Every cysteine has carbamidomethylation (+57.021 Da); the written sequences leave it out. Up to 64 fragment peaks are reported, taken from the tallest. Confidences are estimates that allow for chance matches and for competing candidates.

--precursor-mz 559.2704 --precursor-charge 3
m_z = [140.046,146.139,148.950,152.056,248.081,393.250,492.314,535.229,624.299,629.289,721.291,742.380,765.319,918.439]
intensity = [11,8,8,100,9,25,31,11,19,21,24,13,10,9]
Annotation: y5 624.299, b5 629.289, b6 742.380
Suggested sequence: ERVEDLFYFENSK
Match confidence: 0.90
Lower-ranked matches: none in contention
Modifications: none
Molecular formula: C76H110N18O25
Calculated mass: 1674.7890 Da
Precursor mass error: +0.3 ppm
Backbone bonds with an ion: 3 of 12
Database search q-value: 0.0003
Protein: Cyclin-dependent kinase 8 (cdk-8, P90866)
Protein's organism: Caenorhabditis elegans
Precursor neutral mass: 1674.789 Da

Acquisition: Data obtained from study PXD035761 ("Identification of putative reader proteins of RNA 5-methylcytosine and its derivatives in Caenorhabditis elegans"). The analysed material came from Caenorhabditis elegans. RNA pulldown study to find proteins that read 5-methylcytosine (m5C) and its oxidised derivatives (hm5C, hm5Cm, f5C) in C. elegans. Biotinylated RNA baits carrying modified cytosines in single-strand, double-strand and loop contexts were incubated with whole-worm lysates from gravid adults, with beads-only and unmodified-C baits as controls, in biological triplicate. Sample conditions: material: whole worm lysate, RNA bait pulldown; time: gravid adult; medium: NGM plates with E. coli HB101. The sample was digested using trypsin. For these measurements the instrument was Q Exactive. The peak lists were processed by MaxQuant, which moves fragments of known charge to their 1+ m/z.